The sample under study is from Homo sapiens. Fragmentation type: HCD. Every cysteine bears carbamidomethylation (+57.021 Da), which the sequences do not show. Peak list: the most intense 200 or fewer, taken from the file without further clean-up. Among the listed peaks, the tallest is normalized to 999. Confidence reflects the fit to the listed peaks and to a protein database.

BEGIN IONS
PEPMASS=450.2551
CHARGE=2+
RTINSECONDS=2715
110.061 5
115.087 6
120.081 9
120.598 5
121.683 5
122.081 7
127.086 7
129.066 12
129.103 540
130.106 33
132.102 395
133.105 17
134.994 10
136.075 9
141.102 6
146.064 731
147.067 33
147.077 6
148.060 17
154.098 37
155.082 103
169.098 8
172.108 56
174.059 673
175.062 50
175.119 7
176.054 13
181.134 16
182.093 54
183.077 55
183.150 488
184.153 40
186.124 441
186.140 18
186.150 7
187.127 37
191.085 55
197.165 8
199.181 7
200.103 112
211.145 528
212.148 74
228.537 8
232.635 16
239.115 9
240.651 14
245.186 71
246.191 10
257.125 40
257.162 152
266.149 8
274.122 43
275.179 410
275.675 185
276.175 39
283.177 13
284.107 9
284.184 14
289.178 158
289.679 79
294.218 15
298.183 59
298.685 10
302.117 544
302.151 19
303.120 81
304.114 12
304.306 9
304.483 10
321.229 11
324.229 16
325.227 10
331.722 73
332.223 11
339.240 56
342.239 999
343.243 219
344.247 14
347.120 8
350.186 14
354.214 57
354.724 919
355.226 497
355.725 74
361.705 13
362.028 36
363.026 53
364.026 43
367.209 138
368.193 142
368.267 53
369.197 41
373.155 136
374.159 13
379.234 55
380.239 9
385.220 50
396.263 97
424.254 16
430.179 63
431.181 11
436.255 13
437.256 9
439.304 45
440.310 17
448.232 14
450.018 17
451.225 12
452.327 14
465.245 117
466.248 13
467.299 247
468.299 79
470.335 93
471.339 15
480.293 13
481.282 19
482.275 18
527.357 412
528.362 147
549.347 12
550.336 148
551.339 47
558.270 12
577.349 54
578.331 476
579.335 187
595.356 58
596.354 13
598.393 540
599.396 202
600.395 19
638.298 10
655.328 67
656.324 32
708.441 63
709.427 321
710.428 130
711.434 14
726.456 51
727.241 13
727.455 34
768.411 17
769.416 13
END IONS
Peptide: (ac)-MQAGKPIL (firm, 99%)
Formula: C40H70N10O11S | Precursor mass error: +1.1 ppm | Matched intensity: 58% | Bond coverage: 7 of 7 | Protein: Maleylacetoacetate isomerase (GSTZ1, O43708) | Location: 1-8 | Organism: Homo sapiens | Observed mass: 898.496 Da
Assigned peaks: int(AG) = 129.066, y1 = 132.102, y1 M+1 = 133.105, a1 = 146.064, a1 M+1 = 147.067, int(QA-CO) = 172.108, b1 = 174.059, b1 M+1 = 175.062, int(PI-CO) = 183.150, int(PI-CO) M+1 = 184.153, int(GK) = 186.124, int(GK) M+1 = 187.127, int(QA) = 200.103, int(PI) = 211.145, int(PI) M+1 = 212.148, y2 = 245.186, y2 M+1 = 246.191, int(QAG) = 257.125, int(AGK) = 257.162, a2 = 274.122, int(GKP) = 283.177, b2-H2O = 284.107, b2 = 302.117, b2 M+1 = 303.120, y3-H2O = 324.229, int(KPI) = 339.240, y3 = 342.239, y3 M+1 = 343.243, y3 M+2 = 344.247, int(AGKP) = 354.214, b3 = 373.155, b3 M+1 = 374.159, int(QAGK) = 385.220, int(GKPI) = 396.263, b4 = 430.179, b4 M+1 = 431.181, y4-H2O = 452.327, y4 = 470.335, y4 M+1 = 471.339, y5 = 527.357, y5 M+1 = 528.362, b5 = 558.270, y6 = 598.393, y6 M+1 = 599.396, y6 M+2 = 600.395, b6-NH3 = 638.298, b6 = 655.328, y7-NH3 = 709.427, y7-NH3 M+1 = 710.428, y7-NH3 M+2 = 711.434, y7 = 726.456, y7 M+1 = 727.455, b7 = 768.411, b7 M+1 = 769.416